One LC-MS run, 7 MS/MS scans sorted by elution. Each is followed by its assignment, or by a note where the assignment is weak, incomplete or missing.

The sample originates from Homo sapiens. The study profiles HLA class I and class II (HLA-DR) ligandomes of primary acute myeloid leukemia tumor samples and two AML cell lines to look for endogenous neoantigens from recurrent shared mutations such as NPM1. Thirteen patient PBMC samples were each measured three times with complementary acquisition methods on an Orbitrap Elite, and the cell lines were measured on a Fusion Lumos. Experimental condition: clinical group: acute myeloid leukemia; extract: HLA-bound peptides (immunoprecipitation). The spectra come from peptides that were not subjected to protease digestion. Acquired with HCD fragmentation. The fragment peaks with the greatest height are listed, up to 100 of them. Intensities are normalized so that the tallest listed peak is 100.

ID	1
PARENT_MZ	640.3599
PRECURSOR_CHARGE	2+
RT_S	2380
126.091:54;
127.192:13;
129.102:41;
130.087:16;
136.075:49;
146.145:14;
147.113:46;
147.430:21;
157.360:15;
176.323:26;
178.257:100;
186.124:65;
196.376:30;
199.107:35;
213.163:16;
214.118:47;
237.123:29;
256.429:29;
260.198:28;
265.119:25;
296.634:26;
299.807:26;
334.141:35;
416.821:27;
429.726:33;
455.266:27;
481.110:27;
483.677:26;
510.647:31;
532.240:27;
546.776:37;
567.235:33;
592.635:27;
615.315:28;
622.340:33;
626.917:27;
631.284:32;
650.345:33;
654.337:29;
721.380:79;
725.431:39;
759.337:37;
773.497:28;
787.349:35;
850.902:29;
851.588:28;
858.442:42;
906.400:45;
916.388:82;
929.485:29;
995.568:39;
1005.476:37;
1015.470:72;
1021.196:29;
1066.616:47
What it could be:
#1 NVAGNVHGGTILK - 90%
Formula: C55H94N18O17 | Share of listed intensity explained: 19% | Cleavages seen: 5 of 12 | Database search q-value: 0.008 | Protein's organism: Homo sapiens | Observed mass: 1278.705 Da
Peaks accounted for: 186.12 -> a(2); 1066.62 -> y(11); 214.12 -> b(2); 147.11 -> y(1); 129.10 -> y(1)-H2O; 725.43 -> y(7); 995.57 -> y(10); 260.20 -> y(2); 130.09 -> y(1)-NH3

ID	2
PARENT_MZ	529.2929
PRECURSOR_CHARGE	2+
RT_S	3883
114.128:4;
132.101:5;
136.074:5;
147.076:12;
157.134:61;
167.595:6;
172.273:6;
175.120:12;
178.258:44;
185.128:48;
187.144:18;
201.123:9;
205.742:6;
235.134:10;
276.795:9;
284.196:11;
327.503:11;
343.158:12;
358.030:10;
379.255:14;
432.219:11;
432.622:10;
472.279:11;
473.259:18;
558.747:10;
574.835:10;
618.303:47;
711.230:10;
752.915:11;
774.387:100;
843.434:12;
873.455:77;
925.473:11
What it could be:
#1 AIVGVWQER - 90%
Formula: C48H76N14O13 | Share of listed intensity explained: 57% | Cleavages seen: 5 of 8 | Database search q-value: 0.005 | Observed mass: 1056.571 Da
Peaks accounted for: 774.39 -> y(6); 873.46 -> y(7); 157.13 -> a(2); 185.13 -> b(2); 618.30 -> y(4); 175.12 -> y(1); 432.22 -> y(3); 284.20 -> b(3)

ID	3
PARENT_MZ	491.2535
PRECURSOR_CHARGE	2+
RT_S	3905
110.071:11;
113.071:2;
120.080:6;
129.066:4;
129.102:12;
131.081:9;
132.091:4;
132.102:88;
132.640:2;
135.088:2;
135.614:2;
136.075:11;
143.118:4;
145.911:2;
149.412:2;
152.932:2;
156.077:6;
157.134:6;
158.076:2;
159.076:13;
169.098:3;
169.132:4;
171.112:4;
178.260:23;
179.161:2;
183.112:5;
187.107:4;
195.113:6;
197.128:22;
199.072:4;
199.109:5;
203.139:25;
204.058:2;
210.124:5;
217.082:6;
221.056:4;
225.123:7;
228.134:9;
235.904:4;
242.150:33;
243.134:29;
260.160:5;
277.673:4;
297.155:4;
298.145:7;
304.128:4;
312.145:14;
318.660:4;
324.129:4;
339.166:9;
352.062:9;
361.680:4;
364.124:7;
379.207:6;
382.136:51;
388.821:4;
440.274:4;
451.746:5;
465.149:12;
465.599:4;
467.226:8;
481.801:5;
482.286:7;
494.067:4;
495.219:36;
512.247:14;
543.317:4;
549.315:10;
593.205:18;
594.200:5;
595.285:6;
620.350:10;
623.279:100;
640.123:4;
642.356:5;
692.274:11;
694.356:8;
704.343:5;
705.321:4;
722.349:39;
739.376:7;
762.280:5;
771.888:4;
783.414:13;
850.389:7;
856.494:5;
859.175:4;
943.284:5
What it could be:
#1 DEHIQVQL - 90%
Formula: C42H68N12O15 | Share of listed intensity explained: 52% | Cleavages seen: 5 of 7 | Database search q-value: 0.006 | Protein's organism: Homo sapiens | Observed mass: 980.492 Da
Peaks accounted for: 623.28 -> b(5); 132.10 -> y(1); 382.14 -> b(3); 722.35 -> b(6); 495.22 -> b(4); 242.15 -> y(2)-H2O; 243.13 -> y(2)-NH3; 312.15 -> b(5) 2+; 110.07 -> H immonium; 228.13 -> internal QV; 467.23 -> a(4); 694.36 -> a(6); 364.12 -> b(3)-H2O; 379.21 -> internal HIQ; 217.08 -> a(2); 595.29 -> a(5); 704.34 -> b(6)-H2O; 260.16 -> y(2); 705.32 -> b(6)-NH3; 361.68 -> b(6) 2+

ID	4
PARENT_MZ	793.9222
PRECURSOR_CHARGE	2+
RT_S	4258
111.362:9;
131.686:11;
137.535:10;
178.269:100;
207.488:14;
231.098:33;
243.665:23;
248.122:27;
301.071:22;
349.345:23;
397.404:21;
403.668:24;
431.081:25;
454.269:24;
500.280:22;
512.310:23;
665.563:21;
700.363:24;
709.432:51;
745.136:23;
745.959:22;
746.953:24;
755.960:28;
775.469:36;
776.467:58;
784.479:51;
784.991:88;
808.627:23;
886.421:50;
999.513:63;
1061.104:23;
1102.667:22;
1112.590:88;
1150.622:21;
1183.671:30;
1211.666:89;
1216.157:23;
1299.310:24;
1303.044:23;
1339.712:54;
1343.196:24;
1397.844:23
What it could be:
#1 TRVLDDGELLVQQT - 90%
Formula: C67H115N19O25 | Share of listed intensity explained: 32% | Cleavages seen: 6 of 13 | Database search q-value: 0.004 | Protein's organism: Homo sapiens | Observed mass: 1585.830 Da
Peaks accounted for: 1211.67 -> b(11); 1112.59 -> b(10); 999.51 -> b(9); 1339.71 -> b(12); 886.42 -> b(8); 231.10 -> y(2)-NH3; 1183.67 -> a(11); 248.12 -> y(2); 700.36 -> b(6)

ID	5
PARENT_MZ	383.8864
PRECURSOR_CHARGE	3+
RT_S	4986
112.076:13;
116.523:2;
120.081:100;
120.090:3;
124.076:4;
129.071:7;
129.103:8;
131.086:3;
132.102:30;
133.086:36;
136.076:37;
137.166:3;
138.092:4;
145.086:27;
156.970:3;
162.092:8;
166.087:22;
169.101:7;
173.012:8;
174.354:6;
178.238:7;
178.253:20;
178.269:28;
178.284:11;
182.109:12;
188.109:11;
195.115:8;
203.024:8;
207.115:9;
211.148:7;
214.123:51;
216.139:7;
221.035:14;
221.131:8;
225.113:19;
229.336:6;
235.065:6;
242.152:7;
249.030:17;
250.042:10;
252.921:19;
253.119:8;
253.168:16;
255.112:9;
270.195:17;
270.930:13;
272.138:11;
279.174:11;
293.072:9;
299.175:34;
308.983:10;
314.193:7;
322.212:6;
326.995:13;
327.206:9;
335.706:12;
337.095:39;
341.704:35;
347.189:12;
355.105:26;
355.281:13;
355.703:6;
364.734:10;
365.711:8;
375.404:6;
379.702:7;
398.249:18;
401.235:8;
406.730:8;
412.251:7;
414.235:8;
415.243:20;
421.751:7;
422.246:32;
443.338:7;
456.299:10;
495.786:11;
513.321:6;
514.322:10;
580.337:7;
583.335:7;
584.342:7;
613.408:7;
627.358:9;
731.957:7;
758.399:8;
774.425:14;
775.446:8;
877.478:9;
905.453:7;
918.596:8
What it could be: not identified
Observed mass: 1148.637 Da

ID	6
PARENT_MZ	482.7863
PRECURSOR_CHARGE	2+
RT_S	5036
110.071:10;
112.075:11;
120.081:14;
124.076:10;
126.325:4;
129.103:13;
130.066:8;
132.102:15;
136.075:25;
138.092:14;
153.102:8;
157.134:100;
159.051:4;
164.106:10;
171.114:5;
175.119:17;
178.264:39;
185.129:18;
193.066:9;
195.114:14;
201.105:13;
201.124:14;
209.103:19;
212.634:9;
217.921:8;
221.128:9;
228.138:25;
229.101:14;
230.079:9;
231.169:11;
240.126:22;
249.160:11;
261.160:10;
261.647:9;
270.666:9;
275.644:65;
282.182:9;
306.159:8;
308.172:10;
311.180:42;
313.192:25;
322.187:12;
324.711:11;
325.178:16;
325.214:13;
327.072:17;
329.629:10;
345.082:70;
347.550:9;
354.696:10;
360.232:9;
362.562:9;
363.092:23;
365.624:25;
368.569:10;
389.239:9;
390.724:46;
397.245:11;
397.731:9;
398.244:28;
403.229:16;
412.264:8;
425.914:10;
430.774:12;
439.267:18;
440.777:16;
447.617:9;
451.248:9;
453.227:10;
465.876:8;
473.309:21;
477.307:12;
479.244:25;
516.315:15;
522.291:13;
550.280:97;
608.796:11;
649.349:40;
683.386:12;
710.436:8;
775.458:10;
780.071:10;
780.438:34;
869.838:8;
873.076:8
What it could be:
#1 AIPMIHAVL - 60%
Observed mass: 963.558 Da
Peaks accounted for: 157.13 -> a(2); 390.72 -> y(7) 2+; 780.44 -> y(7); 185.13 -> b(2); 439.27 -> y(4); 132.10 -> y(1); 683.39 -> y(6); 231.17 -> y(2); 110.07 -> H immonium; 282.18 -> b(3)

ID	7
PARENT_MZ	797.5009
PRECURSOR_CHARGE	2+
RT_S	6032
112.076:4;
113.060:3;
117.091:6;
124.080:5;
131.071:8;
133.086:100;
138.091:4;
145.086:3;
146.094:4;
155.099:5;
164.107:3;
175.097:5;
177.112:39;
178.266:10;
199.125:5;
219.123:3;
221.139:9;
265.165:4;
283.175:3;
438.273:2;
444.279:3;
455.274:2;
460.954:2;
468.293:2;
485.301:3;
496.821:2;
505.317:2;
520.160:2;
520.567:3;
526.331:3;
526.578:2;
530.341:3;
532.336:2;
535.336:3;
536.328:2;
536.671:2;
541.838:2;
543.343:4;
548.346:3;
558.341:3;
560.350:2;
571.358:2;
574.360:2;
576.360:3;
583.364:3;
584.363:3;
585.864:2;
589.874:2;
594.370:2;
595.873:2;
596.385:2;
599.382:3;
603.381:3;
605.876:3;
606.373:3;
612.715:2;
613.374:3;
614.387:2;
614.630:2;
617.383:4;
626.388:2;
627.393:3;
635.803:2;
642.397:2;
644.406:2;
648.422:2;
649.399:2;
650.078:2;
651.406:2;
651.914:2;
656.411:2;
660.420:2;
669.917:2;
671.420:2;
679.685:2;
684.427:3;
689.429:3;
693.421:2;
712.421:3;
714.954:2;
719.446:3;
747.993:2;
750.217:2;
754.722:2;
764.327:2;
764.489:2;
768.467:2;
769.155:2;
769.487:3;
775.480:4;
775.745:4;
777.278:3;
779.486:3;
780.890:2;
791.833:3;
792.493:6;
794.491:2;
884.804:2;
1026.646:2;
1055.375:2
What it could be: no peptide assigned
Observed mass: 1592.987 Da